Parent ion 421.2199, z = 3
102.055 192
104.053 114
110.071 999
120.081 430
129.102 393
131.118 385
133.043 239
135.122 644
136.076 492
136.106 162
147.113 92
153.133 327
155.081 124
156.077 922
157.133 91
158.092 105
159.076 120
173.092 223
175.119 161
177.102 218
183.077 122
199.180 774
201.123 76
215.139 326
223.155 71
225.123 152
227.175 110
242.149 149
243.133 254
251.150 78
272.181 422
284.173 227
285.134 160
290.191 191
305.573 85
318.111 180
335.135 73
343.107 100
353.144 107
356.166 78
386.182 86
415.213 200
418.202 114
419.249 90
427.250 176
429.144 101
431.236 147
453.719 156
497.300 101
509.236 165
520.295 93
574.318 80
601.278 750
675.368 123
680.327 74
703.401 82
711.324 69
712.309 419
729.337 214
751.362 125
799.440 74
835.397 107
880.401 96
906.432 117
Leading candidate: LLEAC(+57.02)TFHK(+6.02)H
Probability correct: 99%
Formula: C50[13C]6H86N16O15S; Explained intensity: 42%; Source protein: Serotransferrin (Tf, Q921I1); Protein positions: 688-697; Taxon: Mus musculus; Precursor neutral mass: 1260.638 Da
Explained peaks:
E immonium: 102.055
H immonium: 110.071
F immonium: 120.081
C(cam) immonium: 133.043
y1: 156.077
a2: 199.180
b2: 227.175
y2-18: 272.181
y2: 290.191
internal TFH: 386.182
precursor-18^3: 415.213
y6^2: 418.202
internal FHK(+6.02): 419.249
b4: 427.250
y7^2: 453.719
y8-18^2: 509.236
internal TFHK(+6.02): 520.295
y4: 574.318
y5: 675.368
b7: 835.397
y7: 906.432

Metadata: Species sampled: Mus musculus. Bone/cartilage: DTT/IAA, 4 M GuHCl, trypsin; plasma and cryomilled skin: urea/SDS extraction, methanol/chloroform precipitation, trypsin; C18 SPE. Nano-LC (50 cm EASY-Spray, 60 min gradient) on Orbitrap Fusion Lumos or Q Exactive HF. The sample: treatment: pulsed SILAC heavy lysine diet. Proteins were subjected to digestion with trypsin. Fragmentation used: HCD.